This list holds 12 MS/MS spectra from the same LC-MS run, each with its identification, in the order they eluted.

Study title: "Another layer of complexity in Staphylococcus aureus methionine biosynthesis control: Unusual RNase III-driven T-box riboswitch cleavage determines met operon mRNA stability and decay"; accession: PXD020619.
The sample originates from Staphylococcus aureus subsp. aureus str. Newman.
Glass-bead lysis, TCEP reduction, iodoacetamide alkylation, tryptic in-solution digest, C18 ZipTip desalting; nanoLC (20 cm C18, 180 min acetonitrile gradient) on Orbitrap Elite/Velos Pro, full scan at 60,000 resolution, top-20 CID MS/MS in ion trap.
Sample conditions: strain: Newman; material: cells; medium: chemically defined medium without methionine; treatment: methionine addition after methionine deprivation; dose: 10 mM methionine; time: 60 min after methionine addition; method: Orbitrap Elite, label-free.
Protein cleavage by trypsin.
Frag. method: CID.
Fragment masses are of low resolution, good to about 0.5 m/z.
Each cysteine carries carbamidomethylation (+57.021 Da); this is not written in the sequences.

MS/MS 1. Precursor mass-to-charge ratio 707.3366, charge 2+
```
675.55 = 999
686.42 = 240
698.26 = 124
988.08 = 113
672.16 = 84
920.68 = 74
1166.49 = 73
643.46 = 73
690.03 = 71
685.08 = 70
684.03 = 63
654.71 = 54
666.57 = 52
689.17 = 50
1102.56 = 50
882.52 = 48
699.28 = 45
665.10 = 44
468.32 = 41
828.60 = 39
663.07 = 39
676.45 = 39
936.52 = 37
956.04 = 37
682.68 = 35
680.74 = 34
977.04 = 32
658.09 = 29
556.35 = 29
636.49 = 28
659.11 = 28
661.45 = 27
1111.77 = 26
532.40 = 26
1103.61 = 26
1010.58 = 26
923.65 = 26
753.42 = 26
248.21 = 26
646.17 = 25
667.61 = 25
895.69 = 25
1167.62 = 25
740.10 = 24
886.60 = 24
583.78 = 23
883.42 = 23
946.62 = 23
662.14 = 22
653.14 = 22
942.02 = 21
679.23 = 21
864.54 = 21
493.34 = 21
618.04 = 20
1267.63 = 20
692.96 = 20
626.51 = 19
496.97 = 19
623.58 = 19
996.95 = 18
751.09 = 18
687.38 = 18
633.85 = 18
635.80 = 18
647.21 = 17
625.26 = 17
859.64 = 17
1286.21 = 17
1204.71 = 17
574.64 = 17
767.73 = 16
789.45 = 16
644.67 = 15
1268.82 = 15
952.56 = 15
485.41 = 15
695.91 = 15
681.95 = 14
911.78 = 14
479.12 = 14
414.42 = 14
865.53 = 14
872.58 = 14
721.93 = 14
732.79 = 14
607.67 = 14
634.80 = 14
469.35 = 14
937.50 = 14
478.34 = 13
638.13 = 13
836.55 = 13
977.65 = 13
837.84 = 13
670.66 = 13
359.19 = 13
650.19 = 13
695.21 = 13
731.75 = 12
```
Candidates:
1) RM[+15.9949]LDEAGFTETK (99%)
Interpreted peaks: 248.21 -> y2, 532.40 -> b4, 643.46 -> b5-H2O, 661.45 -> b5, 698.26 -> parent-H2O^2, 753.42 -> y7, 864.54 -> y8-H2O, 882.52 -> y8, 883.42 -> y8 iso1, 936.52 -> b8, 937.50 -> b8 iso1, 1166.49 -> b10, 1167.62 -> b10 iso1

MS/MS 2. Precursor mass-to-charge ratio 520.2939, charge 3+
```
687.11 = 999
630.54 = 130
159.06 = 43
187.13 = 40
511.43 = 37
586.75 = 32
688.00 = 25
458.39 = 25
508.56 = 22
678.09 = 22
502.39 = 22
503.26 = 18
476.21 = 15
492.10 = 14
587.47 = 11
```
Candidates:
1) SVLSGVVIDLDKEGK (90%)
Interpreted peaks: 159.06 -> a2, 458.39 -> y13^3, 586.75 -> y11^2, 630.54 -> y12^2, 687.11 -> y13^2

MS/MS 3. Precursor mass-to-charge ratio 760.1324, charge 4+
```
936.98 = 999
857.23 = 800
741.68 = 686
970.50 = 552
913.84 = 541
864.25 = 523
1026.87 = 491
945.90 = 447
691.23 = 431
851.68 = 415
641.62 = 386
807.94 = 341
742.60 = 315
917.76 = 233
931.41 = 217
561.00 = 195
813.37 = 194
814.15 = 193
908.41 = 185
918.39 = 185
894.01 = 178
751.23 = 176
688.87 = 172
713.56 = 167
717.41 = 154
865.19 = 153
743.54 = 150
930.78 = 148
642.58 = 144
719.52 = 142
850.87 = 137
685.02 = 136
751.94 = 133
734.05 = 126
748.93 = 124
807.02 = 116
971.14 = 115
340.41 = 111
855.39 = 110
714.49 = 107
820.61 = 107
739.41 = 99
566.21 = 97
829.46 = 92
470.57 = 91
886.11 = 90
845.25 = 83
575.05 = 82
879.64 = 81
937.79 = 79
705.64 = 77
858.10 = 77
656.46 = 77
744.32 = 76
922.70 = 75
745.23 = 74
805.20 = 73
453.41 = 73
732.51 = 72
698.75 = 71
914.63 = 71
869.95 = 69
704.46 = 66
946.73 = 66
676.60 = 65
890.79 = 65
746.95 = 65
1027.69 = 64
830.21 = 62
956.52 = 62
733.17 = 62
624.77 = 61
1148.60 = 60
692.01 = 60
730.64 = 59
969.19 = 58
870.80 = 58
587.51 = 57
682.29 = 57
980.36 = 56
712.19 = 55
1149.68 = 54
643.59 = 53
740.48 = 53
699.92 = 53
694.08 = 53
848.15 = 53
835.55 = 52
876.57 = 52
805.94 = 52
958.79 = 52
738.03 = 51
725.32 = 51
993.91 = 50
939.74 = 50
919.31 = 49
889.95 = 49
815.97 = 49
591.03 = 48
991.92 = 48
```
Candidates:
1) TEEEEFRNIYNMTVTQIPTNKPVQR (90%)
Interpreted peaks: 470.57 -> y8^2, 575.05 -> b9^2, 641.62 -> y11^2, 691.23 -> y12^2, 713.56 -> b11^2, 741.68 -> y13^2 or y6, 807.02 -> y14^2, 820.61 -> b13-H2O^2, 829.46 -> b13^2, 864.25 -> y15^2, 945.90 -> y16^2, 1148.60 -> b9, 1149.68 -> b9 iso1

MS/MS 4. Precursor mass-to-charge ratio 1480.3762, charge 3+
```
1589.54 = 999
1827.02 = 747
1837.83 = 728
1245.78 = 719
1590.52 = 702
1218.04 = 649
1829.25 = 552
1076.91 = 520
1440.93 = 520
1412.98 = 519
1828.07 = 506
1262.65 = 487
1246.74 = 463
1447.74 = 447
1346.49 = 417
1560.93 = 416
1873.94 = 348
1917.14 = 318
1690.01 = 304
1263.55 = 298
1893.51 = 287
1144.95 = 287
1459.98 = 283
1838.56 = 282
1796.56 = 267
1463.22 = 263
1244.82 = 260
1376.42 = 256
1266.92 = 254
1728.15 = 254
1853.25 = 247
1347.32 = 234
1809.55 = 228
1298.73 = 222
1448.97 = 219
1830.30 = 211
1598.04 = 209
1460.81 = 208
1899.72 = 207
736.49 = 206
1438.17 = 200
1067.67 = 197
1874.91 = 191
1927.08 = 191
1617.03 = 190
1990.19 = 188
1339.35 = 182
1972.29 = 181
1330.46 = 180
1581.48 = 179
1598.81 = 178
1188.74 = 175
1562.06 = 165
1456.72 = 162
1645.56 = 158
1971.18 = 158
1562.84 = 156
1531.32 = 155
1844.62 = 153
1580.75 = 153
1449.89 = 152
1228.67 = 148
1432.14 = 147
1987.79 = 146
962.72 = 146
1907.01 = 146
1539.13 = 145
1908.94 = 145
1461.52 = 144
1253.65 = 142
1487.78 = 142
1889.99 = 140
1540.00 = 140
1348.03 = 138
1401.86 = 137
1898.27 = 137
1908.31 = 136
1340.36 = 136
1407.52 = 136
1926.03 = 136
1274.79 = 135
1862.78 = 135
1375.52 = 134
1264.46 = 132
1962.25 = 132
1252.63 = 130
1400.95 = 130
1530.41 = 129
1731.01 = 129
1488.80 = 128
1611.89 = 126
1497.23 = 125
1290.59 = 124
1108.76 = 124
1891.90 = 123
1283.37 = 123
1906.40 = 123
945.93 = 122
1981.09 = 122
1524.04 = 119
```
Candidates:
1) ELKEEHGYFEPQQFENPANPEVHELTTGPELLQQFEGK (99%)
Interpreted peaks: 736.49 -> y6, 962.72 -> y8, 1076.91 -> y19^2, 1144.95 -> b19^2, 1188.74 -> y10, 1218.04 -> y22^2, 1228.67 -> y11-NH3, 1245.78 -> y11, 1246.74 -> y11 iso1, 1262.65 -> b10, 1263.55 -> b10 iso1, 1274.79 -> y23^2, 1339.35 -> y24^2, 1346.49 -> y12, 1347.32 -> y12 iso1, 1412.98 -> y25^2, 1447.74 -> y13, 1487.78 -> b12, 1488.80 -> b12 iso1, 1560.93 -> y14, 1562.06 -> y14 iso1, 1589.54 -> y28^2, 1598.04 -> b27^2, 1690.01 -> y15, 1827.02 -> y16, 1828.07 -> y16 iso1, 1837.83 -> y32^2, 1873.94 -> b15-H2O, 1874.91 -> b15-H2O iso1, 1891.90 -> b15, 1926.03 -> y17, 1927.08 -> y17 iso1

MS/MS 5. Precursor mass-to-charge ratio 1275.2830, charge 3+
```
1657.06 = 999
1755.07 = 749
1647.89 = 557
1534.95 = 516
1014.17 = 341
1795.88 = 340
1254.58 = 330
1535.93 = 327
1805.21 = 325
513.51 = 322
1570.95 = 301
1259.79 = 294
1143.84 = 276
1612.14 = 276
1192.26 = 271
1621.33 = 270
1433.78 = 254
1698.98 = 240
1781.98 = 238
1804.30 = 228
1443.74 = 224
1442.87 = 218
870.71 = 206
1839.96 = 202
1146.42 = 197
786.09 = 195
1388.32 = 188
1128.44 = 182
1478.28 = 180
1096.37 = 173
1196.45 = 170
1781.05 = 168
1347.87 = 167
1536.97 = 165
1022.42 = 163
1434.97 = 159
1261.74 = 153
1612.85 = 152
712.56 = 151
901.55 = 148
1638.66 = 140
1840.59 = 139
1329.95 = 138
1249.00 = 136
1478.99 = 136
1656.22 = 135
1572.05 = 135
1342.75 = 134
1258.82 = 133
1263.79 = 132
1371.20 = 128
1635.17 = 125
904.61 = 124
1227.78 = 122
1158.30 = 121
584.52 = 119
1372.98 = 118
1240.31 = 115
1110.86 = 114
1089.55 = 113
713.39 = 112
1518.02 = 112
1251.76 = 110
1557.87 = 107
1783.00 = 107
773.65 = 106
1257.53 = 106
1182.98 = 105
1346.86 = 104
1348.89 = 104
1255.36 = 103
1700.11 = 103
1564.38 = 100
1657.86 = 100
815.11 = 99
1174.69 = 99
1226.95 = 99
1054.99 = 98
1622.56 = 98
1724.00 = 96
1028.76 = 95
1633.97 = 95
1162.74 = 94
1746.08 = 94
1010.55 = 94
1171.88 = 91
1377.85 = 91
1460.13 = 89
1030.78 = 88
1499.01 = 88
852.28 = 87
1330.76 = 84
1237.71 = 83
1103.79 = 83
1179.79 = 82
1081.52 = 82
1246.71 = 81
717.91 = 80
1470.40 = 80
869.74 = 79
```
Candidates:
1) AAEESREQIEDAIQGADMVFVTSGM[+15.9949]GGGTGTGAAPVVAK (90%)
Interpreted peaks: 513.51 -> y5, 584.52 -> y6, 712.56 -> y8, 786.09 -> b14^2, 870.71 -> y10, 901.55 -> b8, 1028.76 -> y12, 1096.37 -> b20^2, 1196.45 -> b22^2, 1258.82 -> b11, 1346.86 -> y16, 1433.78 -> y17, 1434.97 -> y17 iso1, 1442.87 -> b13, 1443.74 -> b13 iso1, 1534.95 -> y18, 1535.93 -> y18 iso1, 1570.95 -> b14, 1572.05 -> b14 iso1, 1633.97 -> y19, 1698.98 -> b16, 1700.11 -> b16 iso1, 1781.05 -> y20, 1804.30 -> b37^2

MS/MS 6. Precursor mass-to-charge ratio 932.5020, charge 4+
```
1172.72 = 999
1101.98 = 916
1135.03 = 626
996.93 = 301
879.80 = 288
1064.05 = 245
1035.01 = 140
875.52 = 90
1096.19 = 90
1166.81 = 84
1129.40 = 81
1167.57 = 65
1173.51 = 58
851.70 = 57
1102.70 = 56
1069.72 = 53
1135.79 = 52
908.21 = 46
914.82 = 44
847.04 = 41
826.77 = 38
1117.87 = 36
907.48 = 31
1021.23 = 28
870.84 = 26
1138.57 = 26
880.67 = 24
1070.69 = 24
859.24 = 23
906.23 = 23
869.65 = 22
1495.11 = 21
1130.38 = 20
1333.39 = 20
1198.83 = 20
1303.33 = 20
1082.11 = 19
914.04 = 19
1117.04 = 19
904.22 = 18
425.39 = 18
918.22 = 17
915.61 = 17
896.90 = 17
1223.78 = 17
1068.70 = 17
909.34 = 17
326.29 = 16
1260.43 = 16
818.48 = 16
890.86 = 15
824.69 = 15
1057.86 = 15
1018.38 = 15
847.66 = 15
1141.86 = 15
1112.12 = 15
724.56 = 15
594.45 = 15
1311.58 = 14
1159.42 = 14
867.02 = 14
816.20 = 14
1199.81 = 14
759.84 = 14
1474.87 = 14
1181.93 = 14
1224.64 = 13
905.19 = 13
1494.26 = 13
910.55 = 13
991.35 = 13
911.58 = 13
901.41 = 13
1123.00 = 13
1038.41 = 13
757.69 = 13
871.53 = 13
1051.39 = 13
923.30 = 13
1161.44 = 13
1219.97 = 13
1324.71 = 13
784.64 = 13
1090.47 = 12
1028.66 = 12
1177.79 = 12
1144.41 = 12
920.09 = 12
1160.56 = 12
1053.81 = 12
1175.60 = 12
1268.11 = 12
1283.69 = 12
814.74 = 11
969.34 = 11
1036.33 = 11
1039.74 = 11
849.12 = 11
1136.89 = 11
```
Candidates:
1) VILVNSNPATIMTDKEIADKVYIEPLTHDFIAR (98%)
Interpreted peaks: 851.70 -> y14^2, 859.24 -> y7, 996.93 -> y26^3, 1035.01 -> y27^3, 1069.72 -> y9, 1070.69 -> y9 iso1, 1101.98 -> y29^3, 1129.40 -> y19^2, 1135.03 -> y30^3, 1172.72 -> y31^3, 1198.83 -> y10, 1199.81 -> y10 iso1

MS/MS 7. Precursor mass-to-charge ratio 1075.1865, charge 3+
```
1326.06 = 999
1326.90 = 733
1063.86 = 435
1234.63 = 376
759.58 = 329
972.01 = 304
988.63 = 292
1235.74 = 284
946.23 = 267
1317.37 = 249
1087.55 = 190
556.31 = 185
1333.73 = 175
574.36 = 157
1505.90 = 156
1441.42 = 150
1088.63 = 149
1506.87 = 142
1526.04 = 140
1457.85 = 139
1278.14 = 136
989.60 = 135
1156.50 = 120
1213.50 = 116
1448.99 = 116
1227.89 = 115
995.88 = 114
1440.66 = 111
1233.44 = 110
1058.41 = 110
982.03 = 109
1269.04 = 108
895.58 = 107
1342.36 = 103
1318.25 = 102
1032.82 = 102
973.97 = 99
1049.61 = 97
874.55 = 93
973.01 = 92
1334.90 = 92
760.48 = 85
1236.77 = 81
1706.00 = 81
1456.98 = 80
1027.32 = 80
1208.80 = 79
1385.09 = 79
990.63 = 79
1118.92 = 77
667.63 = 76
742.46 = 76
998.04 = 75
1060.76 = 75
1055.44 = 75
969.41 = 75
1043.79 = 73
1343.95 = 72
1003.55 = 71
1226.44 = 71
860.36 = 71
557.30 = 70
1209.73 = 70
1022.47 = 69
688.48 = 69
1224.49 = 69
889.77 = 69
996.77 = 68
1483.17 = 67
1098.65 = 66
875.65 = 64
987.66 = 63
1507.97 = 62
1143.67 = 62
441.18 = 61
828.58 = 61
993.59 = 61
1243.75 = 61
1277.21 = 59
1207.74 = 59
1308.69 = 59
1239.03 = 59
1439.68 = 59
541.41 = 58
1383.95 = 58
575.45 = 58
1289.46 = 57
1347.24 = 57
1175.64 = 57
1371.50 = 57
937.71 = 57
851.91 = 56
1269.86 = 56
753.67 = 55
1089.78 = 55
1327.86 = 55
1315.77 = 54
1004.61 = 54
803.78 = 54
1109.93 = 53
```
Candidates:
1) ESKNDPELGKYWASLGDVFVNDAFGTAHR (99%)
Interpreted peaks: 541.41 -> y5, 556.31 -> b5-H2O, 574.36 -> b5, 575.45 -> b5 iso1, 688.48 -> y6, 742.46 -> y7-NH3, 753.67 -> y14^2, 759.58 -> y7, 760.48 -> y7 iso1, 803.78 -> b14^2, 874.55 -> y8, 875.65 -> y8 iso1, 895.58 -> b8-H2O or b24^3, 946.23 -> b17^2, 982.03 -> y18^2, 988.63 -> y9, 989.60 -> y9 iso1, 995.88 -> b18^2, 1063.86 -> y19^2, 1087.55 -> y10, 1088.63 -> y10 iso1, 1098.65 -> b10, 1156.50 -> y21^2, 1175.64 -> b21^2, 1233.44 -> b22^2, 1234.63 -> y11, 1235.74 -> y11 iso1, 1243.75 -> b11-H2O, 1269.04 -> b23^2 or y23-NH3^2, 1277.21 -> y23^2, 1315.77 -> y12-H2O, 1326.06 -> y24^2, 1333.73 -> y12, 1334.90 -> y12 iso1, 1342.36 -> b24^2, 1440.66 -> y26^2, 1448.99 -> y13, 1456.98 -> b27^2, 1505.90 -> y14, 1506.87 -> y14 iso1, 1706.00 -> y16

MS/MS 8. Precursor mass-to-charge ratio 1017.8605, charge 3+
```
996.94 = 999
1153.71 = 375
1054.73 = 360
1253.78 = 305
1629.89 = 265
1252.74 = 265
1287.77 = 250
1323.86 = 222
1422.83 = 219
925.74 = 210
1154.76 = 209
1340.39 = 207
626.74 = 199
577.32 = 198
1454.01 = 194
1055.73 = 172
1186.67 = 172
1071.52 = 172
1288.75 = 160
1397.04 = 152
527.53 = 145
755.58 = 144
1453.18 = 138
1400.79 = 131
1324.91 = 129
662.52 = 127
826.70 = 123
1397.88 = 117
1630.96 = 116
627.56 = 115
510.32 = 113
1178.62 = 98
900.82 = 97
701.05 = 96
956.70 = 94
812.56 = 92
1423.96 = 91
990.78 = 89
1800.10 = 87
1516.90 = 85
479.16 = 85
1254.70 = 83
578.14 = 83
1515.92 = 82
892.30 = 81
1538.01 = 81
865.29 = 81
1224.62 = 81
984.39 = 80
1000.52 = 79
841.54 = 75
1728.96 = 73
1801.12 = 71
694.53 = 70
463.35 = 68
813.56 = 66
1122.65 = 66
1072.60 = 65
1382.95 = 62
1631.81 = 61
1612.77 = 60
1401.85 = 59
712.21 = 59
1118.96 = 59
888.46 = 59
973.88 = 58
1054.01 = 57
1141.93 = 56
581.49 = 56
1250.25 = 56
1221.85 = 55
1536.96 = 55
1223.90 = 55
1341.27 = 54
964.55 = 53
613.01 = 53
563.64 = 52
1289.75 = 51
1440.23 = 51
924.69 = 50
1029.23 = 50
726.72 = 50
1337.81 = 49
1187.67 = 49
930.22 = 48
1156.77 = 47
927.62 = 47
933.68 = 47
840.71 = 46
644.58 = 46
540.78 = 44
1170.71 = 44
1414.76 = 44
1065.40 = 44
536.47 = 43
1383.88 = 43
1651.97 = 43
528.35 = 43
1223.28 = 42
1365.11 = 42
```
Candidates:
1) RIQEVEGLEVVAVNDLTDDDM[+15.9949]LAHLLK (99%)
Interpreted peaks: 463.35 -> b8^2, 479.16 -> y8^2, 510.32 -> y4 or b4-NH3, 527.53 -> b4, 528.35 -> b4 iso1, 536.47 -> y9^2, 577.32 -> y15^3 or b10^2, 581.49 -> y5, 644.58 -> y11^2, 662.52 -> b12^2, 694.53 -> y6, 701.05 -> y12^2, 712.21 -> b13^2, 755.58 -> b6, 812.56 -> b7, 826.70 -> b15^2, 841.54 -> y7, 865.29 -> y15^2, 900.82 -> y16^2, 925.74 -> b8, 933.68 -> b17^2, 956.70 -> y8, 1054.73 -> b9, 1055.73 -> b9 iso1, 1071.52 -> y9, 1072.60 -> y9 iso1, 1153.71 -> b10, 1154.76 -> b10 iso1, 1186.67 -> y10, 1187.67 -> y10 iso1, 1252.74 -> b11, 1287.77 -> y11, 1288.75 -> y11 iso1, 1323.86 -> b12, 1324.91 -> b12 iso1, 1340.39 -> b24^2, 1397.04 -> b25^2, 1400.79 -> y12, 1401.85 -> y12 iso1, 1422.83 -> b13, 1423.96 -> b13 iso1, 1453.18 -> b26^2, 1515.92 -> y13, 1516.90 -> y13 iso1, 1536.96 -> b14, 1629.89 -> y14, 1630.96 -> y14 iso1, 1651.97 -> b15, 1728.96 -> y15, 1800.10 -> y16, 1801.12 -> y16 iso1

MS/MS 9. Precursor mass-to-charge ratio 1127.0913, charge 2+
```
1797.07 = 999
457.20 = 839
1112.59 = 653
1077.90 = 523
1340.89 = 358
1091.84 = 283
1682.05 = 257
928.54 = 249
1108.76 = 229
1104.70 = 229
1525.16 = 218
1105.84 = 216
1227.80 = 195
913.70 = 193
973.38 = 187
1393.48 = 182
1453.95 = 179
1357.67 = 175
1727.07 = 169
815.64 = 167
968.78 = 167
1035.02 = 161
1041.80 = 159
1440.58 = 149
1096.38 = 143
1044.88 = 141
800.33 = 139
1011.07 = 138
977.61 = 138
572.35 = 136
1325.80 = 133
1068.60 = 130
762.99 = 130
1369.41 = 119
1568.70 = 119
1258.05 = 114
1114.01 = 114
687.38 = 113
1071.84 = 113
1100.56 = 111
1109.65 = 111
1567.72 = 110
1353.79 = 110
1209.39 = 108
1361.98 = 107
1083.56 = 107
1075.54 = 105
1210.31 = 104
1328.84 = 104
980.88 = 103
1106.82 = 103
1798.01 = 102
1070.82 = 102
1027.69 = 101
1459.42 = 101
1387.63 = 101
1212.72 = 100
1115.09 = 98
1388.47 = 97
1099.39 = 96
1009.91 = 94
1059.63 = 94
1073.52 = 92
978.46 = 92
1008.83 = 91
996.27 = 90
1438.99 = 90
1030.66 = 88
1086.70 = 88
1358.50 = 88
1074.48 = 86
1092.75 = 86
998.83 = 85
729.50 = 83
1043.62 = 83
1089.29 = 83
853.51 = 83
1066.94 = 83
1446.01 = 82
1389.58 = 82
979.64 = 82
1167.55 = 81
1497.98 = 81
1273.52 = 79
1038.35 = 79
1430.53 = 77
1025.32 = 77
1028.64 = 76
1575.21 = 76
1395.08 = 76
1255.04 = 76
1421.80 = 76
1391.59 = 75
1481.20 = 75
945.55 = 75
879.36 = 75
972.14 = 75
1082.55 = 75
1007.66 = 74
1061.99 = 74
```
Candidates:
1) IADQVSDAILDAILKDDPNAR (99%)
Interpreted peaks: 457.20 -> y4, 572.35 -> y5, 687.38 -> y6, 729.50 -> b7, 815.64 -> y7, 913.70 -> b9, 928.54 -> y8, 1041.80 -> y9, 1070.82 -> y20^2, 1112.59 -> y10, 1212.72 -> b12, 1227.80 -> y11, 1325.80 -> b13, 1340.89 -> y12, 1421.80 -> b14-NH3, 1438.99 -> b14, 1453.95 -> y13, 1525.16 -> y14, 1682.05 -> b16, 1727.07 -> y16, 1797.07 -> b17, 1798.01 -> b17 iso1

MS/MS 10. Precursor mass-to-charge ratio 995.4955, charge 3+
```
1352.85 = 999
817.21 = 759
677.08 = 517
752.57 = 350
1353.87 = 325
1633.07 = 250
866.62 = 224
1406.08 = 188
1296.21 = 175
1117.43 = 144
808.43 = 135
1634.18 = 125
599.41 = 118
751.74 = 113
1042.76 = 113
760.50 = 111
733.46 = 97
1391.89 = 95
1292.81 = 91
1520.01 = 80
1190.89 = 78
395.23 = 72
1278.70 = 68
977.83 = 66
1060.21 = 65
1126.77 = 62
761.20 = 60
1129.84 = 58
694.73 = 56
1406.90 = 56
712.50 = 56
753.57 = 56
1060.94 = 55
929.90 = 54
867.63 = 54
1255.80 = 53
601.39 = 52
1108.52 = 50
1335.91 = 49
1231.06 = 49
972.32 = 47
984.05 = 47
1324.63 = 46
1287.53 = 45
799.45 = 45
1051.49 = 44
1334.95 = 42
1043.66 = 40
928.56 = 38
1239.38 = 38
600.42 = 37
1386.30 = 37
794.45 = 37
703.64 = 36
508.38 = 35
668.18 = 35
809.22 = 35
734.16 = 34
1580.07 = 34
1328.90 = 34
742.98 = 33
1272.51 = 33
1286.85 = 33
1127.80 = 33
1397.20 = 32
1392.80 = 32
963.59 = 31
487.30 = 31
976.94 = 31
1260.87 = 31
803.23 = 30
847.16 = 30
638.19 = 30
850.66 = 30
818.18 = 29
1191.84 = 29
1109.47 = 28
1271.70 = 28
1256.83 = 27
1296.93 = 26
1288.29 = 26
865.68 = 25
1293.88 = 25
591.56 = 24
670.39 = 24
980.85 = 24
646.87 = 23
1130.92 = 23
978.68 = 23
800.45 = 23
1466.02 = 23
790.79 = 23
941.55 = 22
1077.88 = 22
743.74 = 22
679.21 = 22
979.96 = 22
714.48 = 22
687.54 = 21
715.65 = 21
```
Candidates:
1) TLDIGGDKELSYLNLPEEMNPFLGYR (99%)
Interpreted peaks: 677.08 -> y11^2, 703.64 -> b13^2, 733.46 -> y12^2, 751.74 -> b14-H2O^2, 752.57 -> y6, 753.57 -> y6 iso1, 760.50 -> b14^2, 817.21 -> b15^2, 847.16 -> y14^2, 865.68 -> b16^2, 866.62 -> y7, 867.63 -> y7 iso1, 972.32 -> y16^2, 1042.76 -> b10, 1043.66 -> b10 iso1, 1060.21 -> b19^2, 1117.43 -> b20^2, 1126.77 -> y9, 1127.80 -> y9 iso1, 1129.84 -> b11, 1130.92 -> b11 iso1, 1239.38 -> b22^2, 1255.80 -> y10, 1256.83 -> y10 iso1, 1292.81 -> b12, 1293.88 -> b12 iso1, 1352.85 -> y11, 1353.87 -> y11 iso1, 1406.08 -> b25^2, 1466.02 -> y12, 1520.01 -> b14, 1580.07 -> y13, 1633.07 -> b15, 1634.18 -> b15 iso1

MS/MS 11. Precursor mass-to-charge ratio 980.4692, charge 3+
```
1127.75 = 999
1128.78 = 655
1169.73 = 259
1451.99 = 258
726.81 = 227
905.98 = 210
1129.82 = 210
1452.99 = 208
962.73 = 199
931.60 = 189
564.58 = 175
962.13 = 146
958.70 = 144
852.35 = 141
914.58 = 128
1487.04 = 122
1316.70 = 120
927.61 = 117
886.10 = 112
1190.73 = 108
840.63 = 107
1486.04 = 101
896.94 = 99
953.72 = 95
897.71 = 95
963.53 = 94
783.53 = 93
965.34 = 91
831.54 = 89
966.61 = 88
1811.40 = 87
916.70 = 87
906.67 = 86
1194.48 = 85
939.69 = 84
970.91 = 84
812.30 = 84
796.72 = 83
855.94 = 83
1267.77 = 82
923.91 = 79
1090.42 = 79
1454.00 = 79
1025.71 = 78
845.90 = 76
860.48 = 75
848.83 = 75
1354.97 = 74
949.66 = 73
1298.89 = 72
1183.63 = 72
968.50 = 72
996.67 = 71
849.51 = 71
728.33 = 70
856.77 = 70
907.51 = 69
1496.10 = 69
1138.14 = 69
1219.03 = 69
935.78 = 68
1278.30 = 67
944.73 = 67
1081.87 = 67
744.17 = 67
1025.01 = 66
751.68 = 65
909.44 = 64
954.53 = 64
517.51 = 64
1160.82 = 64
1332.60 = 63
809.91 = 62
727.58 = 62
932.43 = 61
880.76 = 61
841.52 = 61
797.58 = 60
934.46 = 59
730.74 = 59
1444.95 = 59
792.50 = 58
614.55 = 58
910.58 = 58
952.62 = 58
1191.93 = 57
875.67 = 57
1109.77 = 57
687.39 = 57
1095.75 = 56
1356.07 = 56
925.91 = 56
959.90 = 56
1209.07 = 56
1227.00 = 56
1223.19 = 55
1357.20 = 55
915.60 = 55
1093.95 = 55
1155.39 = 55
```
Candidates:
1) LDLASYRELESFAQFGSDLDEFTASK (99%)
Interpreted peaks: 812.30 -> b14^2, 875.67 -> y16^2, 886.10 -> b15^2, 914.58 -> b16^2, 996.67 -> y18^2, 1025.71 -> y9, 1169.73 -> y11, 1190.73 -> b10, 1194.48 -> b21^2, 1267.77 -> b22^2, 1316.70 -> y12, 1444.95 -> y13

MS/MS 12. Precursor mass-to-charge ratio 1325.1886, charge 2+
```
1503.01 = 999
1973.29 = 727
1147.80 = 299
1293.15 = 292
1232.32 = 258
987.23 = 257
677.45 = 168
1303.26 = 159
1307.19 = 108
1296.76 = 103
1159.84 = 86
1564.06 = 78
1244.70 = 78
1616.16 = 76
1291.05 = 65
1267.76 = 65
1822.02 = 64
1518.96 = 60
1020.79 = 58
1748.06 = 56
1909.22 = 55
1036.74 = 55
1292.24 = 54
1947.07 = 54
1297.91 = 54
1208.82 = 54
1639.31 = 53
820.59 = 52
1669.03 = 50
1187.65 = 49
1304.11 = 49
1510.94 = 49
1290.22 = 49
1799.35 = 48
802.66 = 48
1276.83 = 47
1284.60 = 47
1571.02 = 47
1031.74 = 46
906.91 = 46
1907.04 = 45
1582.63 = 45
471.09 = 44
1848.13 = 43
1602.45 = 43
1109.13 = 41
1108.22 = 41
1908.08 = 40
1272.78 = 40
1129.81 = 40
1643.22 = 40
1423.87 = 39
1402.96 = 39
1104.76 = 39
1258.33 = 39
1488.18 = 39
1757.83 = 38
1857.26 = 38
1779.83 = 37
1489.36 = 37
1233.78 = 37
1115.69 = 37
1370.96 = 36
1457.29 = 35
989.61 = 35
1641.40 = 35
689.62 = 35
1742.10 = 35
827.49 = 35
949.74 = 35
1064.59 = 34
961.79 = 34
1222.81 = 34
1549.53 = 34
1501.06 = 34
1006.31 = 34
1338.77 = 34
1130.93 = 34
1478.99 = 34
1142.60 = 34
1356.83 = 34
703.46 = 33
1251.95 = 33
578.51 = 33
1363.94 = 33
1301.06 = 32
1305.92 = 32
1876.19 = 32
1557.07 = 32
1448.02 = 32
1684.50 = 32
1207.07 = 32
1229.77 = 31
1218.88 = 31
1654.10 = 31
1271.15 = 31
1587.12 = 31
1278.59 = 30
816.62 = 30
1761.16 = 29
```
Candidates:
1) VSPFFVPM[+15.9949]LIPDMATGQVSIDLGAK (99%)
Interpreted peaks: 578.51 -> b5, 677.45 -> b6, 802.66 -> y8, 987.23 -> y19^2, 1129.81 -> b10-H2O, 1130.93 -> b10-H2O iso1, 1147.80 -> b10, 1159.84 -> y12, 1232.32 -> y23^2, 1272.78 -> y13-H2O, 1503.01 -> y15, 1616.16 -> y16, 1848.13 -> b17, 1876.19 -> y18, 1947.07 -> b18, 1973.29 -> y19